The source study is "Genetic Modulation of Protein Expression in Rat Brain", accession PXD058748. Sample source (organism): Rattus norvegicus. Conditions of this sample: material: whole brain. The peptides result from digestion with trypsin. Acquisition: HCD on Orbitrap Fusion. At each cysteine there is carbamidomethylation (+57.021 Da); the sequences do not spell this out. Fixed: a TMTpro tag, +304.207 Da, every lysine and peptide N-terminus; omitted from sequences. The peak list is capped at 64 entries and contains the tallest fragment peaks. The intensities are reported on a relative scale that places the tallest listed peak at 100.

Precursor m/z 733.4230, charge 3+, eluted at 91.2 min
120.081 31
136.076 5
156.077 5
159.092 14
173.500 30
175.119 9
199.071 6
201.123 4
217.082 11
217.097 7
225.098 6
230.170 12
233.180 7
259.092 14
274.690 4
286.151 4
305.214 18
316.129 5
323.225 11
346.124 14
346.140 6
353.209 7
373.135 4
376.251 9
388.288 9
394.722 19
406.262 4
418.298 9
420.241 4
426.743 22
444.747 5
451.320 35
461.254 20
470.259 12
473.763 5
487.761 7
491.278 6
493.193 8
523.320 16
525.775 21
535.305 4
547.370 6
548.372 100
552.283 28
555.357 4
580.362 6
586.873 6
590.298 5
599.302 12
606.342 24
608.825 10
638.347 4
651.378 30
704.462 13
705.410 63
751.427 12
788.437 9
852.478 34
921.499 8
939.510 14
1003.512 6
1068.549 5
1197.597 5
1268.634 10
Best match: TEAVFSEEALIGVPK
Chance of being right: 99%
Mods: only the fixed ones | Monoisotopic mass: 2197.2491 Da | Precursor error: -0.9 ppm | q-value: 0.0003 | Protein: Enoyl-[acyl-carrier-protein] reductase, mitochondrial (Mecr, Q9Z311) | Position in protein: 140-154 | Taxon: Rattus norvegicus | Observed mass: 2197.247 Da | Stretches of unproven order: G12-V13
Labelled peaks: 120.081 is F immonium, 199.071 is SE-H2O internal, 217.082 is SE internal, 259.092 is EE internal, 274.690 is y2²⁺, 305.214 is intact tag, 346.124 is SEE internal, 406.262 is b1, 451.320 is y1, 493.193 is FSEE internal, 535.305 is b2, 548.372 is y2, 606.342 is b3, 704.462 is y4, 705.410 is b4, 852.478 is b5, 921.499 is b6-H2O, 939.510 is b6, 1068.549 is b7, 1197.597 is b8, 1268.634 is b9